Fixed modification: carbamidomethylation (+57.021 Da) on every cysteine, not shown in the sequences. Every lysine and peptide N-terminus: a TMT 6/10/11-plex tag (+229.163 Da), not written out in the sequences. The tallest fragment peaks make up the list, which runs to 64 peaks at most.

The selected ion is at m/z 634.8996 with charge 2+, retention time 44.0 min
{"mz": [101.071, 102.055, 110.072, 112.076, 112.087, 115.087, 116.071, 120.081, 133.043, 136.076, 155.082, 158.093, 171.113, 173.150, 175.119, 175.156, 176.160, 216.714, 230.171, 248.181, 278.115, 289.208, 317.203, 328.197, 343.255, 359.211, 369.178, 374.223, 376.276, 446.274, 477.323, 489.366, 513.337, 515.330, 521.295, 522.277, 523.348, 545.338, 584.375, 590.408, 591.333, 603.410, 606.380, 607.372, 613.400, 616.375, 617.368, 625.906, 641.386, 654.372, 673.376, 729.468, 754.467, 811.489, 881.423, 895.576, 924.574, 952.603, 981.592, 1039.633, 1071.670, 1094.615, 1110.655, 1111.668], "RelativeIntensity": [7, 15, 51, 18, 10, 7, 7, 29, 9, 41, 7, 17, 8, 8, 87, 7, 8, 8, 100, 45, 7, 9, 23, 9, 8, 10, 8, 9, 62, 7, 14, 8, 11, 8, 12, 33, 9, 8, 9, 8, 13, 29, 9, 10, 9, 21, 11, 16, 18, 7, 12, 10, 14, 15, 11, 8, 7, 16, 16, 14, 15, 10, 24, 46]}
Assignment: SGPGLIGLGIR
How sure: 99%
Modifications: only the fixed ones | Mass error: +2.5 ppm | Explained intensity: 33%
What each peak is: 112.087 immonium R-NH3, 158.093 y1-NH3+, 175.119 y1+, 230.171 whole tag, 289.208 a1+, 317.203 b1+, 328.197 y3-NH3+, 374.223 b2+, 515.330 y5+, 641.386 b5+, 754.467 b6+, 811.489 b7+, 895.576 y9+, 924.574 b8+, 952.603 y10+, 981.592 b9+

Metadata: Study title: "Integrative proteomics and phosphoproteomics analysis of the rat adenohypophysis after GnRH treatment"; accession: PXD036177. The analysed material came from Rattus norvegicus. Sample conditions: material: adenohypophysis; multiplexed conditions: negative control and GnRH (gonadorelin) treated. The proteins had been digested by trypsin. These are HCD spectra acquired on Q Exactive HF.